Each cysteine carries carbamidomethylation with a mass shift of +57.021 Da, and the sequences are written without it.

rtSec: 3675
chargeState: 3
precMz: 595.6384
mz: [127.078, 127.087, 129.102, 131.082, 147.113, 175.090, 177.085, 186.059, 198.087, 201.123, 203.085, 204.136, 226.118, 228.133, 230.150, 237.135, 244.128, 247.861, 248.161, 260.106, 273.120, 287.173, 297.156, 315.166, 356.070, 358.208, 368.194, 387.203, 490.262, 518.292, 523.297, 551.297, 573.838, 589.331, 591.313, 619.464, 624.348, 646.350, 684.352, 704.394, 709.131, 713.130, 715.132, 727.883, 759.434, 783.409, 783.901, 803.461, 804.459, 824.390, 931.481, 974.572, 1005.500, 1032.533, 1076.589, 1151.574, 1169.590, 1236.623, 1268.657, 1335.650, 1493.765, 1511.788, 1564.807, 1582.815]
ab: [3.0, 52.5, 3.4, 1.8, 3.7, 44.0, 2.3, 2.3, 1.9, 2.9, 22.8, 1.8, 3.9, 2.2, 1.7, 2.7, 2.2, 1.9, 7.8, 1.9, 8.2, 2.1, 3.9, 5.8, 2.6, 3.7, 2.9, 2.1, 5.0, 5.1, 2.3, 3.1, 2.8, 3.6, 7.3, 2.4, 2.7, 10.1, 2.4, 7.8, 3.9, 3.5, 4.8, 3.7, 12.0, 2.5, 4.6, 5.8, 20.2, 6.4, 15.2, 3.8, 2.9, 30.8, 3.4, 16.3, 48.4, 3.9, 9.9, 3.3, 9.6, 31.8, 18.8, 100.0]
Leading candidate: AMAGSVVHTGDIGAGNVTK
ID confidence: firm
Mods: none | Molecular formula: C74H125N23O26S | Error: +2.6 ppm | Matched intensity: 68% | Bonds covered: 13 of 18 | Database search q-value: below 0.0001 | Precursor neutral mass: 1783.893 Da | Order not shown by the fragments: A1-M2, S5-V6, G10-D11, G15-V17
Fragment assignments:
* 129.102 = y1-H2O
* 147.113 = y1
* 175.090 = a2
* 201.123 = int(VT)
* 203.085 = b2
* 226.118 = int(GSV-H2O)
* 230.150 = y2-H2O
* 237.135 = int(VH)
* 244.128 = int(GSV)
* 248.161 = y2
* 260.106 = int(MAG)
* 315.166 = y7-NH3 2+
* 518.292 = y5
* 589.331 = y6
* 646.350 = y7
* 727.883 = y15 2+
* 759.434 = y8
* 931.481 = y10
* 1032.533 = y11
* 1151.574 = y12-H2O
* 1169.590 = y12
* 1268.657 = y13
* 1493.765 = y16-H2O
* 1511.788 = y16
* 1564.807 = y17-H2O
* 1582.815 = y17

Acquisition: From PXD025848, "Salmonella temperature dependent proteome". The sample was taken from Salmonella enterica subsp. enterica serovar Typhimurium str. 14028S. Sample conditions: strain: 14028s (NCTC 12023); genotype: wild type; material: whole cell lysate; treatment: growth temperature 20 °C; medium: LB medium. Protein digestion was performed with trypsin. The experiment used Q Exactive as its mass spectrometer.